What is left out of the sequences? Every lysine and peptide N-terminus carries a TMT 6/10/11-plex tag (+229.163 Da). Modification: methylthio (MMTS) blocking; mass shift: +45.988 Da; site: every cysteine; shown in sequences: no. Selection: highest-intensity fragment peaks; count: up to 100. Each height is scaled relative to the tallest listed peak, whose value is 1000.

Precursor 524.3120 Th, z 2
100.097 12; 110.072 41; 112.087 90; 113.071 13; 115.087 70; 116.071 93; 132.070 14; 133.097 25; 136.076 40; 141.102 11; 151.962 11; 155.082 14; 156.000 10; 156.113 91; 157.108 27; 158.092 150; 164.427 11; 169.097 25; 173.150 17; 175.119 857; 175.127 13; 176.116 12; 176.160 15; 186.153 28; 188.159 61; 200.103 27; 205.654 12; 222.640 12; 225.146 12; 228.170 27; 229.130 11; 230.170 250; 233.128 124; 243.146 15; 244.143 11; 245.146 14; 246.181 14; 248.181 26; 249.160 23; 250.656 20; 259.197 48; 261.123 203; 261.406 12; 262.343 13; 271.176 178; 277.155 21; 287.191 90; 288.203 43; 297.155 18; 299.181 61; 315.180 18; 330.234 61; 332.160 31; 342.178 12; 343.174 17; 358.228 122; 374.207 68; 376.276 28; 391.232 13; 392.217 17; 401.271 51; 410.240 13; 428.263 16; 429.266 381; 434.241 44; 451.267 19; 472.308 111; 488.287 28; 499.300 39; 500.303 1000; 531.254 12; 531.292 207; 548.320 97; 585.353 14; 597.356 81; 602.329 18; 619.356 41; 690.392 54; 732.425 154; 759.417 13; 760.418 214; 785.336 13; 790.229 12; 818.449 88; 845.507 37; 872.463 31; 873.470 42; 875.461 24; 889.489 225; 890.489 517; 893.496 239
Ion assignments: y1 at 175.12, y2 at 288.20, y3 at 451.27, y4 at 548.32, y5 at 619.36, y6 at 690.39, b1 at 287.19, b2 at 358.23, b3 at 429.27, b4 at 500.30, b5 at 597.36, b6 at 760.42, y1-H2O at 157.11, y1-NH3 at 158.09, y2-NH3 at 271.18, y3-NH3 at 434.24, y4-NH3 at 531.29, y5-NH3 at 602.33, a1 at 259.20, a2 at 330.23, a3 at 401.27, a4 at 472.31, a6 at 732.43, int AP-CO at 141.10, int AP at 169.10, int PY-CO at 233.13, int YL-CO at 249.16, int PY at 261.12, int YL at 277.16, int APY at 332.16, int PYL at 374.21, immonium R-NH3 at 112.09, immonium Y at 136.08, tag ion at 230.17
Sequence: GAAAPYLR
Conf.: very strong
Lower-ranked matches: nothing close
Formula: C45[13C]4H79N12[15N]O12
Precursor mass error: +1.8 ppm
Matched intensity: 68%
Bond coverage: 7 of 7
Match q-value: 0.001
Precursor neutral mass: 1046.609 Da
Cleavage: one end was not made by the enzyme
Order not fixed by the main ion series: none

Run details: Species sampled: Oryctolagus cuniculus. Sample conditions: strain: New Zealand White; material: left ventricular myocardium; tmt channels: daunorubicin-treated and saline control, 3 animals each. Enzymatic digestion was performed using trypsin. The instrument was Q Exactive, and the fragmentation method was HCD.